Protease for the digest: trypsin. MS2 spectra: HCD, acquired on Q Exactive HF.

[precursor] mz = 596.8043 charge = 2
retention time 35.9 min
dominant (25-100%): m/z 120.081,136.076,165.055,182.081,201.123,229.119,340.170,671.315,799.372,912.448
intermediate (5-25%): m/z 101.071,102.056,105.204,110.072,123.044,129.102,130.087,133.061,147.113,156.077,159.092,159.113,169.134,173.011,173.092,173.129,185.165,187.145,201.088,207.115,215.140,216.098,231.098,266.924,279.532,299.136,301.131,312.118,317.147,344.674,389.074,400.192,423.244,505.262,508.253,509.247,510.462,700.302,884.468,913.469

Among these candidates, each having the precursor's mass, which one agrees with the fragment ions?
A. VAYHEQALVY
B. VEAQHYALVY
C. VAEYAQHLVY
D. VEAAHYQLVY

D (VEAAHYQLVY).

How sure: 99%
Annotation: imm. Q = 101.071 | imm. E = 102.056 | imm. H = 110.072 | imm. Y = 136.076 | int(EA-CO) = 173.092 | y1 = 182.081 | int(EA) = 201.088 | a2 = 201.123 | b2 = 229.119 | int(HY) = 301.131 | b7 2+ = 400.192 | y4-NH3 = 505.262 | b5 = 508.253 | b6 = 671.315 | b7 = 799.372 | a8 = 884.468 | b8 = 912.448